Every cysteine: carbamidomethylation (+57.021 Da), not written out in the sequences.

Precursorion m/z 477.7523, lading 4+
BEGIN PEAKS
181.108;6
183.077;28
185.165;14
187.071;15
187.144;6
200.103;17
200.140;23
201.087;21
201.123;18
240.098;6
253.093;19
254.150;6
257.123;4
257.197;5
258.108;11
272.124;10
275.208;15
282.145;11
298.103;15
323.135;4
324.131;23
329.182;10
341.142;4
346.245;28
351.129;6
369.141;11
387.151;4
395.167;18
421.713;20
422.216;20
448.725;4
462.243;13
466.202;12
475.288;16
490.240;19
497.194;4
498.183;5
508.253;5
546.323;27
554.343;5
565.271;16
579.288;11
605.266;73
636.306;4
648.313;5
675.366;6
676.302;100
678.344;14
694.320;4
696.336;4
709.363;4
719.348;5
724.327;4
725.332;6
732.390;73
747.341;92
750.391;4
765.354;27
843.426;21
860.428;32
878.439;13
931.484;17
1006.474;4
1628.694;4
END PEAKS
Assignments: 275.208: y2+ | 346.245: y3+ | 475.288: y4+ | 546.323: y5+ | 675.366: y6+ | 732.390: y7+ | 931.484: y9+ | 201.087: b2+ | 508.253: b5+ | 694.320: b7+ | 765.354: b8+ | 878.439: b9+ | 257.197: y2-H2O+ | 329.182: y6-H2O++ | 843.426: y8-NH3+ | 422.216: y8-NH3++ | 183.077: b2-H2O+ | 282.145: b3-H2O+ | 490.240: b5-H2O+ | 605.266: b6-H2O+ | 676.302: b7-H2O+ | 747.341: b8-H2O+ | 860.428: b9-H2O+ | 187.071: int(DA) | 200.103: int(AQ) | 200.140: int(AK) | 253.093: int(HD) | 257.123: int(AQG) | 258.108: int(DAA) | 272.124: int(AEA) | 324.131: int(AHD) | 387.151: int(GEAE) | 395.167: int(AHDA)
Peptide candidates:
  EAVAHDAAIVAQGEAEAKK (confidence 0.99)
Modifications: none
Calculated monoisotopic mass: 1906.9749 Da
Precursor mass error: +2.7 ppm
Share of listed intensity explained: 77%
Bonds covered: 12 of 18
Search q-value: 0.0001
Source protein: Dynein heavy chain, cytoplasmic (LMXM_25_0980, E9AXH6)
Position in protein: 3290-3308
Protein's organism: Leishmania mexicana
Residues the ladder does not order: E1-A2, V3-H5, D6-A7, A11-Q12

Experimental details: The material is from Leishmania mexicana MHOM/GT/2001/U1103. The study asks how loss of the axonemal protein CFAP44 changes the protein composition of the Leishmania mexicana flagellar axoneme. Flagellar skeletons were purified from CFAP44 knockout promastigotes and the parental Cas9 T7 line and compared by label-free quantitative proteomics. Recorded for this sample: strain: MHOM/GT/2001/U1103 Cas9 T7; material: flagellar skeletons (axonemes) of promastigotes; genotype: parental (Cas9 T7); extract: detergent- and salt-insoluble flagellar skeleton fraction. Digest: trypsin. Tandem mass spectra were obtained on Q Exactive by means of HCD fragmentation.